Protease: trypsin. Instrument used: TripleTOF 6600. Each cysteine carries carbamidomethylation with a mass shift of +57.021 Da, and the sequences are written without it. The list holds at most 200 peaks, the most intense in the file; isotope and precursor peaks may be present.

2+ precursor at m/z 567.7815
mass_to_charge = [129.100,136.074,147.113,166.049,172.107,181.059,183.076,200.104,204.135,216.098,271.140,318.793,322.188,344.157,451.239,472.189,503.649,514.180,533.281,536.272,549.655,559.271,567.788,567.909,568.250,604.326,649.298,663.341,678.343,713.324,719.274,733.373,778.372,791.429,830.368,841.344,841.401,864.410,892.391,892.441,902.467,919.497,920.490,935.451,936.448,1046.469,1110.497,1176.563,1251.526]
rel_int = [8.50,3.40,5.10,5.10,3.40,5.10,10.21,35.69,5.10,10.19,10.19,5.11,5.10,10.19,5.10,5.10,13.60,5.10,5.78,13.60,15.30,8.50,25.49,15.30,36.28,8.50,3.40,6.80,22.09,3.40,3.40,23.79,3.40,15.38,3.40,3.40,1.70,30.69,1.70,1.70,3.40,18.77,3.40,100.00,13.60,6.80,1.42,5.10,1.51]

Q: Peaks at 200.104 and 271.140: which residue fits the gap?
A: The step is 71.036; alanine (A) has residue mass 71.037 and matches it.

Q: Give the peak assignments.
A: 147.113 y1 | 204.135 y2 | 604.326 y6 | 733.373 y7 | 864.410 y8 | 935.451 y9 | 200.104 b2 | 271.140 b3 | 183.076 b2-NH3 | 172.107 a2 | 559.271 prec-NH3++ | 936.448 y9 M+1

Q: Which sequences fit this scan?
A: AQAMEAISEGK
P(correct): 90%
Other contenders: none close

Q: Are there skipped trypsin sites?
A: None present.